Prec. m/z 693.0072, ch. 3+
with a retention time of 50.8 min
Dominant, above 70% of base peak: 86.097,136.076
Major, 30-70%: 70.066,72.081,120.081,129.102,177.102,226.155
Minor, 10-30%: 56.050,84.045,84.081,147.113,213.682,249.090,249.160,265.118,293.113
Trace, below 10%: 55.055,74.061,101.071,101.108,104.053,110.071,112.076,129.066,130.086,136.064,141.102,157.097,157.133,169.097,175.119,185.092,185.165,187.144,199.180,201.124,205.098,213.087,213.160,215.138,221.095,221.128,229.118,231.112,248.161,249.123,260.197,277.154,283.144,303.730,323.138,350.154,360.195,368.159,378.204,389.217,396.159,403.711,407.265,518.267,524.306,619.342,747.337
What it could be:
* GFYEYPKPAYQNPDFLK (0.90)
Mods: none; Formula: C101H137N21O27; Precursor error: +0.2 ppm; Bonds covered: 6 of 16; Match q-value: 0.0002; Protein: 3-hydroxyacyl-CoA dehydrogenase, NAD binding domain protein (FTRO_0030650, A0A3F3GYN3); Organism: Fructobacillus tropaeoli; Observed mass: 2076.000 Da; Order not fixed by the main ion series: G1-F2, E4-N12, P13-D14
Peak identities: 147.113 (y1), 74.061 (y1++), 260.197 (y2), 407.265 (y3), 619.342 (y5), 205.098 (b2), 368.159 (b3), 129.102 (y1-H2O), 130.086 (y1-NH3), 350.154 (b3-H2O), 177.102 (a2), 141.102 (int PA-CO), 169.097 (int PA), 185.092 (int PD-CO), 213.087 (int PD), 226.155 (int PK), 265.118 (int YE-CO), 293.113 (int YE), 389.217 (int YPK), 70.066 (P immonium), 84.045 (E-H2O immonium), 84.081 (K-NH3 immonium), 86.097 (L/I immonium), 101.071 (Q immonium), 101.108 (K immonium), 120.081 (F immonium), 136.076 (Y immonium)

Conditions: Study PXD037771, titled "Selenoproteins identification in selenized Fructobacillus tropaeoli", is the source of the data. Material from Fructobacillus tropaeoli was analysed. Sample conditions: strain: CRL 2034; material: cell-free extract; medium: MRSf; time: 24 h growth; extract: size-exclusion chromatography selenium peak fraction, trypsin digest. Protease: trypsin. Instrument: Q Exactive HF (fragmentation by HCD).